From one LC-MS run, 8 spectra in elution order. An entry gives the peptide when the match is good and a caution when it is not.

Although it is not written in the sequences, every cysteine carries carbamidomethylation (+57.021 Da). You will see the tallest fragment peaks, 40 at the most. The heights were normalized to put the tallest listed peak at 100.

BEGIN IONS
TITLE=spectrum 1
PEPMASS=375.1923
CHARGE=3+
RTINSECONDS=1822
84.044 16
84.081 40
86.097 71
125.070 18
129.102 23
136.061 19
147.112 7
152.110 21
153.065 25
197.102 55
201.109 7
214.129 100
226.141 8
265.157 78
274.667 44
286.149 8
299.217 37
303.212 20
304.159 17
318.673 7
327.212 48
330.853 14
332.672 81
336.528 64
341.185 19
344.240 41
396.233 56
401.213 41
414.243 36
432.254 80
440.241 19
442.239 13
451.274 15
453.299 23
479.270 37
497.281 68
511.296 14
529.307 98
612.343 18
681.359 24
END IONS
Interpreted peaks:
147.112	y1
303.212	y2
152.110	y2++
432.254	y3
529.307	y4
265.157	y4++
214.129	b2
327.212	b3
414.243	b4
129.102	y1-H2O
511.296	y4-H2O
612.343	y5-H3PO4
197.102	b2-NH3
396.233	b4-H2O
497.281	b5-H3PO4
440.241	b8-H3PO4++
299.217	a3
286.149	int. ER
84.044	immonium E-H2O
84.081	immonium K-NH3
86.097	immonium L/I
Call: GRIST(ph)PERK, 0.90; alternatively GRIS(ph)TPERK, 0.05
The site of the modification is ambiguous.
Monoisotopic mass: 1122.5547 Da; Mass error: +0.4 ppm; Explained intensity: 64%; Bonds covered: 7 of 8; Neutral mass: 1122.555 Da

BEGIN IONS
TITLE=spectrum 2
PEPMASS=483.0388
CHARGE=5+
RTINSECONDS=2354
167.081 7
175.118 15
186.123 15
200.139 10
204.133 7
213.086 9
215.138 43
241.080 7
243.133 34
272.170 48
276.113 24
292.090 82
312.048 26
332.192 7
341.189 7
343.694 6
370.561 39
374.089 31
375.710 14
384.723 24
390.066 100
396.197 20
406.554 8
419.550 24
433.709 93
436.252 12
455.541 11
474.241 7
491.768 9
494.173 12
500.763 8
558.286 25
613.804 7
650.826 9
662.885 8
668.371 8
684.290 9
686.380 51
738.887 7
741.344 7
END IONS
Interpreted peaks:
204.133	y2
332.192	y3
686.380	y6
343.694	y6++
436.252	y8++
558.286	y10++
650.826	y12++
243.133	b2
186.123	y2-H2O
668.371	y6-H2O
491.768	y9-H2O++
613.804	y11-NH3++
215.138	a2
Call: LEEAAKPDEQGQDEGKPEKQGK, 0.90
Monoisotopic mass: 2410.1612 Da; Mass error: -1.5 ppm; Explained intensity: 26%; Bonds covered: 7 of 21; Species: Rattus norvegicus; Neutral mass: 2410.158 Da

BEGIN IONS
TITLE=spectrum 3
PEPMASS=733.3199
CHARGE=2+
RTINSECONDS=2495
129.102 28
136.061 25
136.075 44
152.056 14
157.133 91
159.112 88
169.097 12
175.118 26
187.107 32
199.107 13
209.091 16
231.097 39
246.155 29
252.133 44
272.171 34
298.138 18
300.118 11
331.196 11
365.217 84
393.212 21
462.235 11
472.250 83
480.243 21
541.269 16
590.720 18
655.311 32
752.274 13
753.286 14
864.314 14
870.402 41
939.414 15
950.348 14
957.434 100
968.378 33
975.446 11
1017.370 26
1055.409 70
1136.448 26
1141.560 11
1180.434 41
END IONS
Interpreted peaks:
175.118	y1
246.155	y2
472.250	y4
753.286	y6
968.378	y8
1055.409	y9
298.138	b3
541.269	y5-H3PO4
655.311	y6-H3PO4
864.314	y7-NH3
870.402	y8-H3PO4
957.434	y9-H3PO4
1141.560	y11-H3PO4
209.091	b2-H2O
393.212	b4-H2O
480.243	b5-H2O
199.107	a2
169.097	int. PA
Call: EPAISSQNS(ph)PEAR, 0.99
Monoisotopic mass: 1464.6246 Da; Mass error: +0.4 ppm; Explained intensity: 44%; Bonds covered: 7 of 12; Species: Rattus norvegicus; Neutral mass: 1464.625 Da

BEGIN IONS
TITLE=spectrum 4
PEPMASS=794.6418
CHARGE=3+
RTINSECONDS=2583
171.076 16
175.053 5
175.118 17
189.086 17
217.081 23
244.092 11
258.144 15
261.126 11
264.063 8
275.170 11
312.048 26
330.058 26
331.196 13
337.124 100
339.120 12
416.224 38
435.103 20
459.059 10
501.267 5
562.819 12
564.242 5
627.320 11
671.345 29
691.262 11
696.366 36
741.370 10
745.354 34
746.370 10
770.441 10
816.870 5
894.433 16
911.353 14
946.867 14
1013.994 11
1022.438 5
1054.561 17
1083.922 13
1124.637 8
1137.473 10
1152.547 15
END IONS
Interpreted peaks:
275.170	y2
564.242	y4
1022.438	y8
1137.473	y9
911.353	y15++
946.867	y16++
217.081	b2
258.144	y2-NH3
189.086	a2
Call: TDSGEASNCEGHDLDTECEQK, 0.90
Monoisotopic mass: 2380.9020 Da; Mass error: +0.7 ppm; Explained intensity: 17%; Bonds covered: 7 of 20; Neutral mass: 2380.904 Da

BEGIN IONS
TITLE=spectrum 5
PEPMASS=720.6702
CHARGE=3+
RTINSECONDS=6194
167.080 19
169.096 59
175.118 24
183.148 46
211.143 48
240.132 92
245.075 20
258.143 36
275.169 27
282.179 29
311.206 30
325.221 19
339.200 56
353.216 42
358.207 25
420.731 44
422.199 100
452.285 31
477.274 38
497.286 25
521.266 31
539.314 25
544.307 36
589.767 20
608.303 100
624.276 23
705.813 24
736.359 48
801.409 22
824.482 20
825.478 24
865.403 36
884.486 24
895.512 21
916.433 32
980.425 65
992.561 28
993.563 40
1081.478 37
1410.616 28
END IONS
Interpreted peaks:
275.169	y2
422.199	y3
521.266	y4
608.303	y5
736.359	y6
865.403	y7
980.425	y8
1081.478	y9
589.767	y10++
211.143	b2
282.179	b3
353.216	b4
452.285	b5
539.314	b6
258.143	y2-NH3
358.207	y3-CH4SO
544.307	y5-CH4SO
801.409	y7-CH4SO
916.433	y8-CH4SO
624.276	y11-H3PO4++
1410.616	y12-H3PO4
705.813	y12-H3PO4++
884.486	b9-H3PO4
183.148	a2
325.221	a4
169.096	int. PA
240.132	int. PAA
245.075	int. DE
339.200	int. PAAV
Call: LPAAVSLYS(ph)PTDEQSVM(ox)QK, 0.99
Monoisotopic mass: 2158.9858 Da; Mass error: +1.4 ppm; Explained intensity: 79%; Bonds covered: 14 of 18; Species: Rattus norvegicus; Neutral mass: 2158.989 Da

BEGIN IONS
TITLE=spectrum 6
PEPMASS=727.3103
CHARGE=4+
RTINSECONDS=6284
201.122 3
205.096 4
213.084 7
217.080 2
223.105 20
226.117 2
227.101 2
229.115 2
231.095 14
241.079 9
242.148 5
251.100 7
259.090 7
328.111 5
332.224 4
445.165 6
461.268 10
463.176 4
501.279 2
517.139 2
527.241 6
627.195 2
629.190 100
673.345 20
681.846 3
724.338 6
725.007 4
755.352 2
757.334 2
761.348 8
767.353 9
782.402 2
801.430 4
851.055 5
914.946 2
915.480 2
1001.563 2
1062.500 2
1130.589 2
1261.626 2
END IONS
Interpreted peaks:
332.224	y3
461.268	y4
673.345	y6
801.430	y7
1001.563	y9
501.279	y9++
1130.589	y10
1261.626	y11
681.846	y12++
914.946	y16++
259.090	b2
241.079	b2-H2O
328.111	b3-H3PO4
231.095	a2
527.241	int. PDEGK
Call: EES(ph)YESSGEHESLTMESLKPDEGKK, 0.35; alternatively EESYES(ph)SGEHESLTMESLKPDEGKK, 0.25; alternatively EESYESS(ph)GEHESLTMESLKPDEGKK, 0.20; alternatively EESY(ph)ESSGEHESLTMESLKPDEGKK, 0.05
The site of the modification is ambiguous.
Species: Rattus norvegicus; Neutral mass: 2905.212 Da

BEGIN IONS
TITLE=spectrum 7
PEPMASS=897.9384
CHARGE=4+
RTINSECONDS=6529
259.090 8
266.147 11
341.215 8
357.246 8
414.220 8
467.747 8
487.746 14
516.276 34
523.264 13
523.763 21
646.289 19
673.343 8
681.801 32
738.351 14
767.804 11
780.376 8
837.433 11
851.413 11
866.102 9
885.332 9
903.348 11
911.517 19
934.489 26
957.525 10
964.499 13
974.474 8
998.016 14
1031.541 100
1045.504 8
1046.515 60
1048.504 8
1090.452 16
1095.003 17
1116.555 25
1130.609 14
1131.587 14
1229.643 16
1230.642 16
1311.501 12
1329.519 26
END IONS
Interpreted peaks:
837.433	y7
934.489	y8
467.747	y8++
1031.541	y9
516.276	y9++
998.016	y19++
1230.642	y24++
259.090	b2
903.348	b7
1329.519	b11
885.332	b7-H2O
1311.501	b11-H2O
266.147	int. PPA
Call: EEEEEKEPEAEPPAPPQASVEAALPPPVEHEVK, 0.90
Monoisotopic mass: 3587.7155 Da; Mass error: +2.5 ppm; Explained intensity: 41%; Bonds covered: 8 of 32; Species: Rattus norvegicus; Neutral mass: 3587.724 Da

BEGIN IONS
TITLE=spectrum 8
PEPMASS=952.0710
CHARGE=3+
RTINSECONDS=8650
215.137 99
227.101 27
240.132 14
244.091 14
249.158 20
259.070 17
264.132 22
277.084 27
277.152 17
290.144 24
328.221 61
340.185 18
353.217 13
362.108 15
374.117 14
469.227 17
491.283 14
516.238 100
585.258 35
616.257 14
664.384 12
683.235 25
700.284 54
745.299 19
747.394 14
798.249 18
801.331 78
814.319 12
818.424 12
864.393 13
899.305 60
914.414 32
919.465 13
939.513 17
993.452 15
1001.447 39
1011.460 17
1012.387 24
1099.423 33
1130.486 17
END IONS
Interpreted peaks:
290.144	y2
516.238	y4
683.235	y5
899.305	y7
1012.387	y8
1099.423	y9
215.137	b2
328.221	b3
491.283	b4
1011.460	b8
585.258	y5-H3PO4
700.284	y6-H3PO4
801.331	y7-H3PO4
914.414	y8-H3PO4
1001.447	y9-H3PO4
1130.486	y10-H3PO4
993.452	b8-H2O
227.101	int. EP
249.158	int. LY-CO
277.084	int. EM(ox)
277.152	int. LY
340.185	int. PEL
374.117	int. DEE
469.227	int. EPEL
616.257	int. PELEM(ox)
745.299	int. PELEM(ox)E
Call: TILYFDEEPELEM(ox)ESLTDS(ph)PEDR, 0.99
Monoisotopic mass: 2853.1827 Da; Mass error: +3.0 ppm; Explained intensity: 81%; Bonds covered: 10 of 22; Species: Rattus norvegicus; Neutral mass: 2853.191 Da

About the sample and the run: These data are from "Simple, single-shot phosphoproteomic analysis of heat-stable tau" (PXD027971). The study covers Macaca mulatta and Rattus norvegicus. Cleavage enzyme: trypsin. Which instrument? Q Exactive.